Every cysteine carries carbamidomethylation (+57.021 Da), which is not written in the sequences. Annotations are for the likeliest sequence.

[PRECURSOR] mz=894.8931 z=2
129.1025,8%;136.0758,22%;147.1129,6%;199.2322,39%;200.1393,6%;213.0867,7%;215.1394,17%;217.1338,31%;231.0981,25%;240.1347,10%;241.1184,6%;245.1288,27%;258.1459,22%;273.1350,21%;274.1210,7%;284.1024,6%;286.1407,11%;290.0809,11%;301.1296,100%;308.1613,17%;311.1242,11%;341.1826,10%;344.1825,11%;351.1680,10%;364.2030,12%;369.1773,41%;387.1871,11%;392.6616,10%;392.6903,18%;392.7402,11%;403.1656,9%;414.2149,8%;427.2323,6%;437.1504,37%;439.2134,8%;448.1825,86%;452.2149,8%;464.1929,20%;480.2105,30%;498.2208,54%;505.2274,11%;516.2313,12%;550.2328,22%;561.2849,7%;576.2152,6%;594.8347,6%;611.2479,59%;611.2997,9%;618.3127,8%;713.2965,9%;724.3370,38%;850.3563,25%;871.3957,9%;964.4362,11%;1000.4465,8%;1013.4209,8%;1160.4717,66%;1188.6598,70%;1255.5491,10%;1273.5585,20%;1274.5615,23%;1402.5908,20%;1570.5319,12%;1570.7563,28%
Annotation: 136.0758 imm. Y, 258.1459 a3, 286.1407 b3, 311.1242 y2, 344.1825 internal LTE, 369.1773 b4-H2O, 387.1871 b4, 403.1656 internal EIC, 414.2149 internal IYH, 437.1504 internal CEF, 448.1825 y3, 464.1929 internal YHY, 498.2208 b5-H2O, 516.2313 b5, 550.2328 internal ICEF, 561.2849 internal FIYH, 611.2479 y4, 611.2997 b6-H2O, 724.3370 y5, 871.3957 y6, 1000.4465 y7, 1160.4717 y8, 1255.5491 y9-H2O, 1273.5585 y9, 1274.5615 y9 isotope, 1402.5908 y10
Best hit: N[+0.9840]GLTEICEFIYHYE - near certain
Error: +0.2 ppm; Matched intensity: 49%; Bond coverage: 10 of 13; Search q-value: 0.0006; Source protein: Glycosyltransferase (FUT82_06645, A0A0B7GTH7); Location: 364-377; Measured neutral mass: 1787.772 Da; Order not fixed by the main ion series: N1-L3, Y13-E14

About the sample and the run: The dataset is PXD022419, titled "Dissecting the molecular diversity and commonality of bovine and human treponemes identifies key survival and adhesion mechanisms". Conditions of this sample: organism: Treponema phagedenis; material: cell pellet. Proteins were cut into peptides with trypsin. The peptides were measured on Q Exactive.